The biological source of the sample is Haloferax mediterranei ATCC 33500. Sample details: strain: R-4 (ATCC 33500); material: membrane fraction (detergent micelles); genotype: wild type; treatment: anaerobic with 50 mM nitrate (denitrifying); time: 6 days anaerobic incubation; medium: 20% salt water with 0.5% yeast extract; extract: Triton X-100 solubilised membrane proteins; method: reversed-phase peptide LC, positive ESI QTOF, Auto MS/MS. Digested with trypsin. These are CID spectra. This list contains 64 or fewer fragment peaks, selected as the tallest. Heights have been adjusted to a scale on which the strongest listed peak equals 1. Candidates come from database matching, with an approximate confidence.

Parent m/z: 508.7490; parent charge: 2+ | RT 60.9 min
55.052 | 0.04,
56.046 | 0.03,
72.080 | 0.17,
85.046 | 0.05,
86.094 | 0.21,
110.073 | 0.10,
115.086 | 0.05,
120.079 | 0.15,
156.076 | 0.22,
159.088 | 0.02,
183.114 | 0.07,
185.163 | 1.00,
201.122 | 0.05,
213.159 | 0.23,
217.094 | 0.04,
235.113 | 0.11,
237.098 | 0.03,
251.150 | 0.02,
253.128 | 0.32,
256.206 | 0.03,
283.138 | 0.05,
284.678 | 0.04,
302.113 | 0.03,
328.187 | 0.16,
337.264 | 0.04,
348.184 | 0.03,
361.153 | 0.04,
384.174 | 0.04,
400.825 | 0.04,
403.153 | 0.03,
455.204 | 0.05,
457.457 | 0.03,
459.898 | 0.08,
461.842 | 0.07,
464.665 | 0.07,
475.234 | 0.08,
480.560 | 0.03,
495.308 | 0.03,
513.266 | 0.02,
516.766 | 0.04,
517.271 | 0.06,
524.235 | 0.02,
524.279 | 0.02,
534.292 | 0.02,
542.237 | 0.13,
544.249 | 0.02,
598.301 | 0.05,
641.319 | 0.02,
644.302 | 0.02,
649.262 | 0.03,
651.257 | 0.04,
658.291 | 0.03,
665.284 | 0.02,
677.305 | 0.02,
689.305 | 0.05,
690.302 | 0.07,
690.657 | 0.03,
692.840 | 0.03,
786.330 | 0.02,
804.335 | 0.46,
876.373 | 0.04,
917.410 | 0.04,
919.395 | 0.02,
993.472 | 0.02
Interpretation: VIDFSAMPH (99%)
Mods: none
Formula: C46H69N11O13S
Precursor error: +3.7 ppm
Intensity explained: 64%
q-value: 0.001
Taxon: Haloferax mediterranei
Precursor neutral mass: 1015.483 Da
Cleavage: one end was not made by the enzyme
Stretches of unproven order: none
Ion assignments: 185.163 -> a2, 804.335 -> y7, 253.128 -> y2, 213.159 -> b2, 156.076 -> y1, 86.094 -> immonium L/I, 72.080 -> immonium V, 328.187 -> b3, 120.079 -> immonium F, 542.237 -> y5, 110.073 -> immonium H, 689.305 -> y6, 455.204 -> y4, 384.174 -> y3, 917.410 -> y8, 786.330 -> y7-H2O